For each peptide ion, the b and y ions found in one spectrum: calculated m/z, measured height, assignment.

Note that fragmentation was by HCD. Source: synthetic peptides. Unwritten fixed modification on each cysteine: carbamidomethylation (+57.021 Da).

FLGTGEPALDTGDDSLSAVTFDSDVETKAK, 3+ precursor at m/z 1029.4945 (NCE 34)
147.113 : 443 <y1>, 261.160 : 296 <b2>, 318.181 : 395 <b3>, 419.229 : 218 <b4>, 476.250 : 313 <b5>, 605.293 : 1000 <b6>, 749.375 : 422 <y14++>, 773.383 : 255 <b8>,
964.460 : 545 <y18++>, 1241.595 : 384 <y24++>, 1274.590 : 202 <b13>, 1339.674 : 245 <y12>, 1410.711 : 503 <y13>

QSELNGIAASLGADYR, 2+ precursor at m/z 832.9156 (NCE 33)
175.119 : 424 <y1>, 216.098 : 220 <b2>, 338.182 : 913 <y2>, 345.140 : 185 <b3>, 453.209 : 79 <y3>, 581.268 : 219 <y5>, 694.352 : 113 <y6>, 781.384 : 302 <y7>,
852.421 : 348 <y8>, 923.458 : 1000 <y9>, 1036.542 : 174 <y10>, 1093.564 : 470 <y11>, 1207.607 : 466 <y12>, 1320.691 : 113 <y13>, 1449.733 : 76 <y14>

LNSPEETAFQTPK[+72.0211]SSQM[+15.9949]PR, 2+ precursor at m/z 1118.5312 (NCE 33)
175.119 : 250 <y1>, 228.134 : 94 <b2>, 272.172 : 165 <y2>, 315.166 : 93 <b3>, 721.330 : 160 <y6>, 1018.499 : 1000 <y8>, 1119.546 : 441 <y9>, 1247.605 : 247 <y10>,
1394.673 : 329 <y11>, 1465.710 : 176 <y12>, 1566.758 : 112 <y13>

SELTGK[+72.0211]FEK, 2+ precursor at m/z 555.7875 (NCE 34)
147.113 : 209 <y1>, 217.082 : 1000 <b2>, 276.155 : 92 <y2>, 330.166 : 64 <b3>, 391.208 : 16 <y6++>, 423.224 : 278 <y3>, 431.214 : 42 <b4>, 482.735 : 28 <b8++>,
623.340 : 93 <y4>, 680.361 : 536 <y5>, 781.409 : 955 <y6>, 894.493 : 794 <y7>, 964.462 : 18 <b8>, 1023.536 : 15 <y8>

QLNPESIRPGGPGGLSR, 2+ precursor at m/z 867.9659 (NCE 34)
175.119 : 704 <y1>, 242.150 : 391 <b2>, 262.151 : 74 <y2>, 356.193 : 260 <b3>, 533.809 : 108 <y11++>, 577.325 : 470 <y12++>, 586.331 : 75 <y6>, 690.373 : 540 <y14++>,
700.374 : 59 <y8>, 737.394 : 50 <b15++>, 747.395 : 332 <y15++>, 797.426 : 1000 <y9>, 938.505 : 258 <b8>, 1153.644 : 55 <y12>, 1360.697 : 58 <b14>, 1560.813 : 222 <b16>

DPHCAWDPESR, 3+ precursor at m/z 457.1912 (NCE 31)
175.119 : 259 <y1>, 213.087 : 52 <b2>, 244.627 : 567 <y4++>, 255.592 : 1 <b4++>, 262.151 : 364 <y2>, 291.110 : 23 <b5++>, 302.140 : 55 <y5++>, 350.146 : 37 <b3>,
384.150 : 58 <b6++>, 391.194 : 162 <y3>, 441.664 : 45 <b7++>, 488.246 : 1000 <y4>, 510.177 : 27 <b4>, 581.214 : 121 <b5>, 603.273 : 129 <y5>, 767.293 : 115 <b6>,
789.353 : 20 <y6>, 882.320 : 53 <b7>

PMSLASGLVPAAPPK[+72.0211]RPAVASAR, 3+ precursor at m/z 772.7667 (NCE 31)
175.119 : 353 <y1>, 229.101 : 416 <b2>, 316.133 : 466 <b3>, 333.188 : 34 <y3>, 429.217 : 144 <b4>, 500.254 : 126 <b5>, 587.286 : 116 <b6>, 611.357 : 271 <y11++>,
671.383 : 92 <y7>, 682.394 : 32 <y13++>, 730.920 : 935 <y14++>, 757.391 : 174 <b8>, 780.454 : 553 <y15++>, 836.996 : 461 <y16++>, 856.460 : 185 <b9>, 865.507 : 575 <y17++>,
909.023 : 594 <y18++>, 944.542 : 578 <y19++>, 1001.084 : 146 <y20++>, 1024.550 : 78 <b11>, 1036.072 : 82 <b21++>, 1044.600 : 1000 <y21++>, 1110.120 : 161 <y22++>, 1124.653 : 35 <y10>,
1221.706 : 89 <y11>

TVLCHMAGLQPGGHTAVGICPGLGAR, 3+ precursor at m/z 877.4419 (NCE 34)
175.119 : 1000 <y1>, 201.123 : 202 <b2>, 314.207 : 102 <b3>, 416.262 : 670 <y4>, 950.980 : 255 <b19++>, 1208.591 : 449 <b11>, 1322.634 : 379 <b13>

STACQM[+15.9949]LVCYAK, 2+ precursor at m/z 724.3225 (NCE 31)
147.113 : 895 <y1>, 189.087 : 541 <b2>, 218.150 : 1000 <y2>, 260.124 : 307 <b3>, 381.213 : 573 <y3>, 450.720 : 10 <y7++>, 541.244 : 14 <y4>, 630.283 : 9 <y10++>,
900.432 : 63 <y7>